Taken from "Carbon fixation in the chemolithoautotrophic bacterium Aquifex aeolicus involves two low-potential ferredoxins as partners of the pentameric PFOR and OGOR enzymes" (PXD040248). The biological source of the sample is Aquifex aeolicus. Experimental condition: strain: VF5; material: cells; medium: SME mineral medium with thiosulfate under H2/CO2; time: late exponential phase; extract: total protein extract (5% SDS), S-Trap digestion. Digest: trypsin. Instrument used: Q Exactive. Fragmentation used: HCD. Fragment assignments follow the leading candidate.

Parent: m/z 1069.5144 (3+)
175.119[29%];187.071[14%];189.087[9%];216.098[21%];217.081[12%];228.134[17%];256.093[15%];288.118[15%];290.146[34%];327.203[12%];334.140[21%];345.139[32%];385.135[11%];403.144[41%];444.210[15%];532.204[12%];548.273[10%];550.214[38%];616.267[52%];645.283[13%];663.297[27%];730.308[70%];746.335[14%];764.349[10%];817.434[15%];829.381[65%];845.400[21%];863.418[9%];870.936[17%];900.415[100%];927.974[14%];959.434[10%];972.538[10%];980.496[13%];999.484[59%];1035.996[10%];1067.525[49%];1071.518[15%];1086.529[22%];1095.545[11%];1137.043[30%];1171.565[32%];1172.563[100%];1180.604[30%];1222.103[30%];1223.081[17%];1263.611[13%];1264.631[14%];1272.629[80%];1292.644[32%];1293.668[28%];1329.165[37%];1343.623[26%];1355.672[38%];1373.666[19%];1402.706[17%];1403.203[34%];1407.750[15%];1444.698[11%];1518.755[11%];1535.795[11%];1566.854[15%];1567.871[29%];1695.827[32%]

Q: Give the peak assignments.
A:
175.119  y1
187.071  internal-GE
189.087  a2
217.081  b2
256.093  b3-H2O
288.118  internal-TGE
290.146  y2
334.140  internal-GEF
345.139  internal-GDTA
385.135  b4-H2O
403.144  b4
532.204  b5-H2O
550.214  b5
616.267  y5
645.283  b6-H2O
663.297  b6
730.308  y6
746.335  b7-H2O
764.349  b7
829.381  y7
845.400  b8-H2O
863.418  b8
900.415  y8
999.484  y9
1035.996  y19 2+
1086.529  y20 2+
1137.043  y21 2+
1171.565  y11
1172.563  y22 2+
1222.103  y23 2+
1263.611  y24-H2O 2+
1272.629  y24 2+
1292.644  b12
1329.165  y25 2+
1343.623  y13
1402.706  y26 2+
1403.203  y26 2+ isotope
1518.755  b14

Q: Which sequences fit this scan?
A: DTGEFITVATTRPETMLGDTAVAVNPNDDR (99%)

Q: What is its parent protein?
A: Valine--tRNA ligase (valS, O67411), residues 211 to 240.

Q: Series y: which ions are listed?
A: y1, y2, y5, y6, y7, y8, y9, y11, y13, y19, y20, y21, y22, y23, y24, y25 and y26.

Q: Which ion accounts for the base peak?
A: It is y8 at m/z 900.415: the last 8 residues (AVNPNDDR), charge 1+.